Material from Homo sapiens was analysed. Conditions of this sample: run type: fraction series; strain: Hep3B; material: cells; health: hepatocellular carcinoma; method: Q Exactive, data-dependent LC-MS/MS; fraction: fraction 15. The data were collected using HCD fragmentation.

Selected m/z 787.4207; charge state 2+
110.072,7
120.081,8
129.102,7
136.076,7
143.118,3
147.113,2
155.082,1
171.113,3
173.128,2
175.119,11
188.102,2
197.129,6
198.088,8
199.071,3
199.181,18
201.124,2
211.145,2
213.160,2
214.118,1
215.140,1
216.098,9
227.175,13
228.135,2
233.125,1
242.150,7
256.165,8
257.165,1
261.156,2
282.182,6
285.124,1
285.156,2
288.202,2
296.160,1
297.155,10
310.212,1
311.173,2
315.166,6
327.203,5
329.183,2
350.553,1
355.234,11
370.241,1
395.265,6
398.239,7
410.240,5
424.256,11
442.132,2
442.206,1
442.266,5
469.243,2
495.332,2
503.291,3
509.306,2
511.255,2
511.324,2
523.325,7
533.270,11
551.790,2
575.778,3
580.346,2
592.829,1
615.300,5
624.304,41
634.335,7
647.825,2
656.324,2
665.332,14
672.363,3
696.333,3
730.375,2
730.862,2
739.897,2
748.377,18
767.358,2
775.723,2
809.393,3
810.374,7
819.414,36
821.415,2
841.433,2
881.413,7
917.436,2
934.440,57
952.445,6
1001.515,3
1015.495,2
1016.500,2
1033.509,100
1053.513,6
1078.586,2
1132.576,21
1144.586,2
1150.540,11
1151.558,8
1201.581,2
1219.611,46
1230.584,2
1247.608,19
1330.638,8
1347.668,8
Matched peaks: 175.119 y1 +R; 288.202 y2 +L; 503.291 y4 +NT; 634.335 y5 +M; 748.377 y6 +N; 819.414 y7 +A; 934.440 y8 +D; 1033.509 y9 +V; 1132.576 y10 +V; 1219.611 y11 +S; 1347.668 y12 +Q; 227.175 b2 +LL; 355.234 b3 +Q; 442.266 b4 +S; 1015.495 y9-18; 1330.638 y12-17; 665.332 y12-18^2+; 424.256 b4-18; 523.325 b5-18; 199.181 a2; 188.102 internal-QS-28; 197.129 internal-TL-18; 198.088 internal-QS-18; 215.140 internal-TL; 216.098 internal-QS; 242.150 internal-LQ; 297.155 internal-QSV-18; 311.173 internal-LQS-18; 315.166 internal-QSV; 329.183 internal-LQS
Best match: LLQSVVDANMNTLR
Confidence: 0.99
Modified residues: none; Calculated monoisotopic mass: 1572.8294 Da; Precursor error: -1.6 ppm; Intensity explained: 61%; Bond coverage: 11 of 13; Protein match: Beta-mannosidase (MANBA, O00462); Location: 375-388; Species: Homo sapiens; Measured neutral mass: 1572.827 Da; Order not fixed by the main ion series: N11-T12